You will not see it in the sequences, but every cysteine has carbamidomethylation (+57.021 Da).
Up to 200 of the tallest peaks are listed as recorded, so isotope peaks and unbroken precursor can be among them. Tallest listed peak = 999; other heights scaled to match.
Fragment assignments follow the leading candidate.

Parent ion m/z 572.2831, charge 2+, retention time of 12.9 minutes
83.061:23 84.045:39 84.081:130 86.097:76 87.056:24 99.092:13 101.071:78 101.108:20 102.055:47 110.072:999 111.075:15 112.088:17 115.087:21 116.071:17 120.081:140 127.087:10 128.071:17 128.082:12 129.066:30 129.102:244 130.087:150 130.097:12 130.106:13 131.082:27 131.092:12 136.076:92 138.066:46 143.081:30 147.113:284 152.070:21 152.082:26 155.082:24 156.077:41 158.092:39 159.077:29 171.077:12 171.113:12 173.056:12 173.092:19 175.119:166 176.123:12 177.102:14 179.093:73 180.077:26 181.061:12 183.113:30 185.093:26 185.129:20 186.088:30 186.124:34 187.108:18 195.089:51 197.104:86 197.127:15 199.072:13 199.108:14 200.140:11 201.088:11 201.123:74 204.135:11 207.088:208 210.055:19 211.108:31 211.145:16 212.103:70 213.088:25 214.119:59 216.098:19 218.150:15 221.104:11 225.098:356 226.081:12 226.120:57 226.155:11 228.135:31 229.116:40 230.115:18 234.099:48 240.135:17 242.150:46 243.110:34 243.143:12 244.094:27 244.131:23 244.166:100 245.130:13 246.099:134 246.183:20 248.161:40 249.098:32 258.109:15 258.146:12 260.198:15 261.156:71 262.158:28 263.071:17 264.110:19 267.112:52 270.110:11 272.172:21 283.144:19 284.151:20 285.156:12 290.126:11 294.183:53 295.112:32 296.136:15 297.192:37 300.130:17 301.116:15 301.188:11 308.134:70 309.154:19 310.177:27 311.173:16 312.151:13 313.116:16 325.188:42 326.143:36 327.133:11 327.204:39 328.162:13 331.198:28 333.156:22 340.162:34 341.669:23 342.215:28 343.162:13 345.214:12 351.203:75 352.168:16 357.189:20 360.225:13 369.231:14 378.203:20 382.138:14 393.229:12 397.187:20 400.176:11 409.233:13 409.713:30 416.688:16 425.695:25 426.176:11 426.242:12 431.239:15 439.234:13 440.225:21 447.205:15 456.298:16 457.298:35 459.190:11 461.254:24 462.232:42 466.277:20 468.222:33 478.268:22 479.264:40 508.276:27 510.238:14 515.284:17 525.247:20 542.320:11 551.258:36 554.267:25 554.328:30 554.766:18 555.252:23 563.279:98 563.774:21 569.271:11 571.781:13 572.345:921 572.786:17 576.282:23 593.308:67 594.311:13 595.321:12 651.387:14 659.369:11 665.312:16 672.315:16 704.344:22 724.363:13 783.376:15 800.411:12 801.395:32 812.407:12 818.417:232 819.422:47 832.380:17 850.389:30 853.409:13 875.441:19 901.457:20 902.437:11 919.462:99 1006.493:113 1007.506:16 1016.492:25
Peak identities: 84.045 immonium Q-NH3, 84.081 immonium K-NH3, 87.056 immonium N, 101.071 immonium Q, 101.108 immonium K, 110.072 immonium H, 111.075 immonium H isotope, 120.081 immonium F, 129.102 y1-H2O, 130.087 y1-NH3, 130.106 y1-H2O isotope, 147.113 y1, 158.092 int(QG-CO), 171.113 int(TP-CO), 186.088 int(QG), 197.104 a2, 199.108 int(TP), 207.088 b2-H2O, 225.098 b2, 226.120 int(PQ), 243.110 int(QN), 294.183 y2, 300.130 int(NQG), 308.134 b3-H2O, 326.143 b3, 333.156 b6++, 340.162 int(PQN), 351.203 y3, 397.187 b7++, 409.713 y7++, 416.688 b8-H2O++, 425.695 b8++, 461.254 y4-H2O, 462.232 y4-NH3, 468.222 int(PQNQ), 479.264 y4, 525.247 int(PQNQG), 551.258 b5, 563.279 parent-H2O++, 563.774 parent-NH3++, 576.282 y5-NH3, 593.308 y5, 594.311 y5 isotope, 665.312 b6, 672.315 int(PQNQGF), 704.344 y6-NH3, 801.395 y7-NH3, 818.417 y7, 819.422 y7 isotope, 832.380 b8-H2O, 850.389 b8, 901.457 y8-H2O, 902.437 y8-NH3, 919.462 y8, 1006.493 y9, 1007.506 y9 isotope
Suggested sequence: HSTPQNQGFK - 0.99
Mods: none | Intensity explained: 50% | Cleavages seen: 8 of 9 | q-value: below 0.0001 | Protein's organism: Caenorhabditis elegans | Observed mass: 1142.552 Da

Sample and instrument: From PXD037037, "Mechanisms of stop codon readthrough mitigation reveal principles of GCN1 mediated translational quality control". The study's record names Caenorhabditis elegans and Homo sapiens. Worm lysates were used for GFP-Trap or UV-crosslinked biotinylated-probe mRNA pull-down. Bound proteins were digested on-bead with the iST kit (trypsin) and measured label-free on a Q Exactive HF. Digest: trypsin. Fragmentation was carried out by HCD, with Q Exactive HF as the instrument.